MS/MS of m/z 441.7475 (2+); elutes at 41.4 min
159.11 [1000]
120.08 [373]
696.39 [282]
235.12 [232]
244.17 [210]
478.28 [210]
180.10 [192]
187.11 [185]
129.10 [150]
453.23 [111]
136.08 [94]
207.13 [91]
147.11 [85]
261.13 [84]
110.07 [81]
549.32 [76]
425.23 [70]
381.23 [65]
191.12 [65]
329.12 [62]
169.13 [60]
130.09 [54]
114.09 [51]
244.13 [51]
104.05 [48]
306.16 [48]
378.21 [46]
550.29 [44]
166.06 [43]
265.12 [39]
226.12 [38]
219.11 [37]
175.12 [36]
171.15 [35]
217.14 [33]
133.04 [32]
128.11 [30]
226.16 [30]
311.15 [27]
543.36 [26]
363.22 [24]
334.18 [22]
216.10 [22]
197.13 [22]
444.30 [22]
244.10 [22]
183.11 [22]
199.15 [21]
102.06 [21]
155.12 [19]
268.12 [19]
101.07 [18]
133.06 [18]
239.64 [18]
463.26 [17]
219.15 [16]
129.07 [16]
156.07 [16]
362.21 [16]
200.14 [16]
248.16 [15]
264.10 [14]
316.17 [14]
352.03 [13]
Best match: SVFAPHPK - secure
Modified residues: none
Chemical formula: C42H63N11O10
Precursor mass error: +5.1 ppm
Bond coverage: 6 of 7
Termini: one end was not made by the enzyme
Stretches of unproven order: S1-V2
Fragment assignments: 147.11 is y1, 244.17 is y2, 381.23 is y3, 478.28 is y4, 239.64 is y4 2+, 549.32 is y5, 696.39 is y6, 187.11 is b2, 334.18 is b3, 129.10 is y1-H2O, 130.09 is y1-NH3, 226.16 is y2-H2O, 363.22 is y3-H2O, 316.17 is b3-H2O, 159.11 is a2, 191.12 is internal FA-CO, 207.13 is internal PH-CO, 219.11 is internal FA, 235.12 is internal PH, 306.16 is internal APH, 453.23 is internal FAPH, 110.07 is immonium H, 120.08 is immonium F

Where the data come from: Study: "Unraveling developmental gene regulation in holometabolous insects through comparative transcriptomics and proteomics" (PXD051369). Organism(s): Bombyx mori. Sample details: material: whole animal; time: egg, freshly laid (white); stage: egg. The digesting enzyme was trypsin. The mass spectrometer used was Orbitrap Exploris 480, with HCD as the fragmentation method.